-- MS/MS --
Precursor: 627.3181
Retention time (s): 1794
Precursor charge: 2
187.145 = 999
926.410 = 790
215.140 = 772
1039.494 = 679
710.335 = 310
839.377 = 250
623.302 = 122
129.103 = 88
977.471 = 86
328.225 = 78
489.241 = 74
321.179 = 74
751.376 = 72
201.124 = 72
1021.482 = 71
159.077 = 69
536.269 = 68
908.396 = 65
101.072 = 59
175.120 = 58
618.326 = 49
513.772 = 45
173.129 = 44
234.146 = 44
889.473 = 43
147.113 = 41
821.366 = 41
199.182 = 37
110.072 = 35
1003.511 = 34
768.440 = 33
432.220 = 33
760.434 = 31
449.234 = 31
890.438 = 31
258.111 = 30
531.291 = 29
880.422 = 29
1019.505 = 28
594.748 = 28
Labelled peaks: [(147.113, "y1"), (234.146, "y2"), (321.179, "y3"), (449.234, "y4"), (536.269, "y5"), (623.302, "y6"), (710.335, "y7"), (839.377, "y8"), (926.410, "y9"), (1039.494, "y10"), (215.140, "b2"), (328.225, "b3"), (129.103, "y1-18"), (821.366, "y8-18"), (908.396, "y9-18"), (1021.482, "y10-18"), (187.145, "a2"), (173.129, "int LS-28"), (201.124, "int LS"), (101.072, "immonium Q")]
Top hit: TLLSESSSQSSK (near certain, 99%)
Molecular formula: C50H88N14O23
Calculated mass: 1252.6147 Da
Precursor error: +5.6 ppm
Protein: Ubiquitin carboxyl-terminal hydrolase 24 (USP24, Q9UPU5)
Protein positions: 1129-1140
Order not fixed by the main ion series: T1-L2

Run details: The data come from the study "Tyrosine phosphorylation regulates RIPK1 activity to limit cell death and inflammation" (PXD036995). The sample is from Homo sapiens. Conditions of this sample: strain: HEK293T; material: cells; genotype: overexpression of Flag-tagged human RIPK1; treatment: anti-Flag pull-down of Flag-RIPK1; extract: anti-Flag immunoprecipitate, in-gel tryptic digest. Digestion of the proteins employed trypsin. Peptides were fragmented with HCD and the spectra were recorded on Orbitrap Fusion.